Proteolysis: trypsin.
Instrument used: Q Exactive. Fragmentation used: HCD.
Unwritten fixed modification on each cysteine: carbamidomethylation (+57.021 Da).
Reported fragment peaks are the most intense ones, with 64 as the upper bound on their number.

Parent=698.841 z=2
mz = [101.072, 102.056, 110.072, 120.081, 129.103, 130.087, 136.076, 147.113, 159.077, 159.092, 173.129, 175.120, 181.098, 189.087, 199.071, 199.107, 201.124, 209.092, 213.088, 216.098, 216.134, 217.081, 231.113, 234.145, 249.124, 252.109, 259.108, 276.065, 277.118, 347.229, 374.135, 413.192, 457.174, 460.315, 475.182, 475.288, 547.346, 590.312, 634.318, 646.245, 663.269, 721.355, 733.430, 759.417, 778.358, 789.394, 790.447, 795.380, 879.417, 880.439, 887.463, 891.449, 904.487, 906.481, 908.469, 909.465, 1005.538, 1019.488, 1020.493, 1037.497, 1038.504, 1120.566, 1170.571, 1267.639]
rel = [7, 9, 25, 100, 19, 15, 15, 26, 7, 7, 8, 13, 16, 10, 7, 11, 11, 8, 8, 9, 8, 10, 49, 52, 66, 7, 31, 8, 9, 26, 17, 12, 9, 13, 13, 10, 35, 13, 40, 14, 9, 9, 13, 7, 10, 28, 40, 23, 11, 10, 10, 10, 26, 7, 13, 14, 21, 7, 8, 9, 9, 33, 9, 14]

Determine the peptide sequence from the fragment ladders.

The precursor ion at m/z 698.841 carries charge 2+, so its neutral mass is 1395.667 Da.

Reading the y ions from the C-terminus, with water plus a proton (19.018) as the start:
y1 147.113: +128.095 = K
y2 234.145: +87.032 = S
y3 347.229: +113.084 = L/I
y4 460.315: +113.086 = L/I
y5 547.346: +87.031 = S
y6 733.430: +186.084 = W
y7 790.447: +57.017 = G
y8 904.487: +114.040 = N
y9 1005.538: +101.051 = T
y10 1120.566: +115.028 = D
y11 1267.639: +147.073 = F
Gap from the last y ion to MH+: 129.04 = E

EFDTNGWSLLSK, calculated mass 1395.667 Da, is the peptide that was matched. Note that the steps do not separate L from I.

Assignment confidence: very strong
Fragment annotation:
mz,ion
147.113,y1
234.145,y2
347.229,y3
460.315,y4
547.346,y5
733.430,y6
790.447,y7
904.487,y8
1005.538,y9
1120.566,y10
1267.639,y11
634.318,y11++
277.118,b2
129.103,y1-H2O
130.087,y1-NH3
216.134,y2-H2O
887.463,y8-NH3
259.108,b2-H2O
374.135,b3-H2O
475.182,b4-H2O
646.245,b6-H2O
102.056,a1
249.124,a2
173.129,internal SL-CO
189.087,internal DT-CO
199.071,internal DT-H2O
201.124,internal SL
216.098,internal TN
217.081,internal DT
120.081,Imm-F
159.092,Imm-W